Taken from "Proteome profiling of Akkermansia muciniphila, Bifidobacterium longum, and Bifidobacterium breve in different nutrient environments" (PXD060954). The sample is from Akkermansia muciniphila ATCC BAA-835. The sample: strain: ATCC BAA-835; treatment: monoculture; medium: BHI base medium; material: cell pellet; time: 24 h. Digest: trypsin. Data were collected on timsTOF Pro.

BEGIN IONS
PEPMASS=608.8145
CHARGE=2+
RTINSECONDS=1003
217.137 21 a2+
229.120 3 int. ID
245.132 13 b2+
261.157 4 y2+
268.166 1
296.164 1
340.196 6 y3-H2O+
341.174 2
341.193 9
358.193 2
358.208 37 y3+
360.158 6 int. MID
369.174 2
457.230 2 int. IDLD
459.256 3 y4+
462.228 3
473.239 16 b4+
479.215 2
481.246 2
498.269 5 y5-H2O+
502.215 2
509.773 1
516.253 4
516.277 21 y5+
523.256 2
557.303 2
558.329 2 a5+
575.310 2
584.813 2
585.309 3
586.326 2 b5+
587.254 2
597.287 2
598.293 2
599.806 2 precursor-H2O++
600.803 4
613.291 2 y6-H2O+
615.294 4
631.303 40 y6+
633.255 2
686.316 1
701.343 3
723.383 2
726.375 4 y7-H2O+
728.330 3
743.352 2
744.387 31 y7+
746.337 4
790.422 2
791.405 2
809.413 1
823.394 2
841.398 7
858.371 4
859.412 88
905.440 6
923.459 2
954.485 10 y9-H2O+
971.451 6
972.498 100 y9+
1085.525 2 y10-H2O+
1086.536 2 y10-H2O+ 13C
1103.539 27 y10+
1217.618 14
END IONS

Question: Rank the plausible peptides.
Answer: IMIDLDGTPNK [99%]